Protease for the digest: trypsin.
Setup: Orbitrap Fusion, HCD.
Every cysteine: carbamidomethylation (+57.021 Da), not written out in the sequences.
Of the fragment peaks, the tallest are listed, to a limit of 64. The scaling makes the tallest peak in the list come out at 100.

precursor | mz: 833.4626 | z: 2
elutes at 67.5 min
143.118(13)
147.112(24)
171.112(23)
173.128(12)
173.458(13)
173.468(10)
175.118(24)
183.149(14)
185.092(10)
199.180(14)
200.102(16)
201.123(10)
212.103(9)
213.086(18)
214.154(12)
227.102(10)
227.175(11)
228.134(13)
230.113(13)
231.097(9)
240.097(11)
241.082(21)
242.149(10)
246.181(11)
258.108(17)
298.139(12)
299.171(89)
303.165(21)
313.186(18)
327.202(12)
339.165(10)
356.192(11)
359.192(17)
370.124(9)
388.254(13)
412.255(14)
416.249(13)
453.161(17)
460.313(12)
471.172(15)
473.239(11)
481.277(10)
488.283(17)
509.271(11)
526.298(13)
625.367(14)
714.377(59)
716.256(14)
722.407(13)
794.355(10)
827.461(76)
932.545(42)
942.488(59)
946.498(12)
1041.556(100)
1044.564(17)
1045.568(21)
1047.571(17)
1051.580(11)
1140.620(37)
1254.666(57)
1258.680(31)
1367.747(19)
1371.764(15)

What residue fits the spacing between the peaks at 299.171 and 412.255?
The gap comes to 113.084. The residue that fits is leucine or isoleucine (L/I), residue mass 113.084.

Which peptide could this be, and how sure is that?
{"VAQINVVDLPEALER": "confident"}

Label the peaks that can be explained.
143.118 -> a2, 171.112 -> b2, 175.118 -> y1, 200.102 -> internal AQ, 214.154 -> internal QI-CO, 227.102 -> internal PE, 228.134 -> internal IN, 242.149 -> internal QI, 298.139 -> internal PEA, 299.171 -> b3, 313.186 -> internal AQI, 327.202 -> internal INV, 356.192 -> internal QIN, 412.255 -> b4, 488.283 -> y4, 509.271 -> b5-NH3, 526.298 -> b5, 625.367 -> b6, 714.377 -> y6, 827.461 -> y7, 942.488 -> y8, 1041.556 -> y9, 1140.620 -> y10, 1254.666 -> y11, 1367.747 -> y12
Likely co-fragmented peptide: QEETMDPIFDTIVK, charge 2, m/z 833.41; its peaks: 147.112 -> y1, 246.181 -> y2, 258.108 -> b2, 460.313 -> y4, 722.407 -> y6, 932.545 -> y8, 1047.571 -> y9